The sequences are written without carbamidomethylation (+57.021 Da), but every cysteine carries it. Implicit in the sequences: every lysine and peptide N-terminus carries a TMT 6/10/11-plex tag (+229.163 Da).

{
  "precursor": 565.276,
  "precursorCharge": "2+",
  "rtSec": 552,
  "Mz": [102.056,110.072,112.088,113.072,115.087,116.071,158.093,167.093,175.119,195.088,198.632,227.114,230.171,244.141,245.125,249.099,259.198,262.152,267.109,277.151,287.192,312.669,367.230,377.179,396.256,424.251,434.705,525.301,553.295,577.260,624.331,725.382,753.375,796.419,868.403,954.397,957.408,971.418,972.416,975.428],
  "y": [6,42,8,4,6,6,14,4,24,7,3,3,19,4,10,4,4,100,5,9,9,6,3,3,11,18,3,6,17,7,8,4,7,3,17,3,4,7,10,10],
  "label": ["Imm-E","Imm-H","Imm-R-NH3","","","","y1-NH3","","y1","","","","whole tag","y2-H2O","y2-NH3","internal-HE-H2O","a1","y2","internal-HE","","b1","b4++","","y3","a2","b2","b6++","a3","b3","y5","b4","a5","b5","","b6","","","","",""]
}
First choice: GHEAEDSR
Chance of being right: 99%
PTMs: only the fixed ones | Elemental formula: C42[13C]4H73N14[15N]O18 | Calculated mass: 1128.5363 Da | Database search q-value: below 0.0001 | Protein match: Oxysterol-binding protein 1 (Osbp, Q3B7Z2) | Position in protein: 668-675 | Residues whose order the peaks leave open: none

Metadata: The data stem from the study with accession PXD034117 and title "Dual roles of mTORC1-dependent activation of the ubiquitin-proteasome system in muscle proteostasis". The material is from Mus musculus. Sample details: material: skeletal muscle. Proteins were subjected to digestion with trypsin. Acquisition instrument: Q Exactive HF.